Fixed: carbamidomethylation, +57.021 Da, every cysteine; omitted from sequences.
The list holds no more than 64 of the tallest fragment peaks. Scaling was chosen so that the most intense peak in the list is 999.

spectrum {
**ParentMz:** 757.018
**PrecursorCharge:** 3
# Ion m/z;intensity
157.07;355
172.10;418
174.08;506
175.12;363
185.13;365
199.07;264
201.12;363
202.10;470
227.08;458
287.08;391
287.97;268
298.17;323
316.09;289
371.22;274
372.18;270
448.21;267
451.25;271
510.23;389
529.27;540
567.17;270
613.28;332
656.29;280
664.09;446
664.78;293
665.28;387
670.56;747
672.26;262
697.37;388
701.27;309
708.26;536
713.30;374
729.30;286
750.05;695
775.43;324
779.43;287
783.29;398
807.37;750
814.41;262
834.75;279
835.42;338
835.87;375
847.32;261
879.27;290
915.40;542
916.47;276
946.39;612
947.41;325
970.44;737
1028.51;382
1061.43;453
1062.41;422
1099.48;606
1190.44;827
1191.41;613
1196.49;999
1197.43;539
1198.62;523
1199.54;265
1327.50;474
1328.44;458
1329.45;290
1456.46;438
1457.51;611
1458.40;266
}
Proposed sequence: NSSQAILVEHEDYLCMGFR, 99%
Modifications: only the fixed ones | Molecular formula: C97H149N27O32S2 | Intensity explained: 29% | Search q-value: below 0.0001 | Measured neutral mass: 2268.032 Da
Ion assignments:
m/z 175.12: y1
m/z 510.23: y4
m/z 783.29: y6
m/z 946.39: y7
m/z 1061.43: y8
m/z 1190.44: y9
m/z 1327.50: y10
m/z 664.09: y10 2+
m/z 1456.46: y11
m/z 729.30: y11 2+
m/z 834.75: y13 2+
m/z 202.10: b2
m/z 157.07: y1-H2O
m/z 174.08: a2
m/z 947.41: y7 isotope
m/z 1191.41: y9 isotope
m/z 1328.44: y10 isotope

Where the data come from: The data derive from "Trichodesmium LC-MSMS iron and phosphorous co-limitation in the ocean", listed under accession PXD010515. Sample from Trichodesmium erythraeum IMS101. Protein cleavage by trypsin. Acquired on Orbitrap Fusion. The fragment scans are low resolution (about ±0.5 m/z).